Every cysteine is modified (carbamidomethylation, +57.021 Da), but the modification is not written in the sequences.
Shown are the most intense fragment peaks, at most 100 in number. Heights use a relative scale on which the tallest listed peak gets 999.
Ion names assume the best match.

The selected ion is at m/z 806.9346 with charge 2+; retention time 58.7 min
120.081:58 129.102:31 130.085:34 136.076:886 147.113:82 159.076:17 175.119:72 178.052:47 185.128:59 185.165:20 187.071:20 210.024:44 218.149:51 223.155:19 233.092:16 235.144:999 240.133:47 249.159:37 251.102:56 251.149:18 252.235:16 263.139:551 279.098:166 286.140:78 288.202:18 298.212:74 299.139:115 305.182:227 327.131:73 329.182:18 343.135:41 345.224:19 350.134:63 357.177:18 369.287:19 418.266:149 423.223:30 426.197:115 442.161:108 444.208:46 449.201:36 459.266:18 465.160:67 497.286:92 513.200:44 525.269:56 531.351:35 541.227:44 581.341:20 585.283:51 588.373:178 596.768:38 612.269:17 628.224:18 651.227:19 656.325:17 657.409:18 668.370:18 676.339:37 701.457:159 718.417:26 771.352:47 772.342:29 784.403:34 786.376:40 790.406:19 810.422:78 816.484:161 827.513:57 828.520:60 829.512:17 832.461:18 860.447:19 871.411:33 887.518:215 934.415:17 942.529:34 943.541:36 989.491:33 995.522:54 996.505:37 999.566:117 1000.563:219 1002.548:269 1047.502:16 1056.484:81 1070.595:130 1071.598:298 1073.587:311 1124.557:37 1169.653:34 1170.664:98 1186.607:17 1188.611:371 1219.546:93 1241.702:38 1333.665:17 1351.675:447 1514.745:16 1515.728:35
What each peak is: 175.119 is y1 +R | 288.202 is y2 +L | 345.224 is y3 +G | 657.409 is y6 +QLA | 827.513 is y8 +GI | 942.529 is y9 +D | 999.566 is y10 +G | 1070.595 is y11 +A | 1169.653 is y12 +V | 159.076 is b2 +GT | 444.208 is b5 +VDA | 786.376 is b9 | 240.133 is b3-H2O | 426.197 is b5-H2O | 525.269 is b6-H2O | 828.520 is y8 M+1
Possible sequences:
1. GTVDAVAGDGIQLAGLR - 0.90
Modifications: none | Formula: C68H117N21O24 | Calculated monoisotopic mass: 1611.8580 Da | Precursor mass error: -2.1 ppm | Bond coverage: 10 of 16 | Precursor neutral mass: 1611.855 Da

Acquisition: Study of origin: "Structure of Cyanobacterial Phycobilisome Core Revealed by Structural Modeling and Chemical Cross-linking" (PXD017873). The sample was prepared from Synechocystis sp. PCC 6803 substr. GT-S. Protease: trypsin. Instrument of acquisition: Q Exactive HF.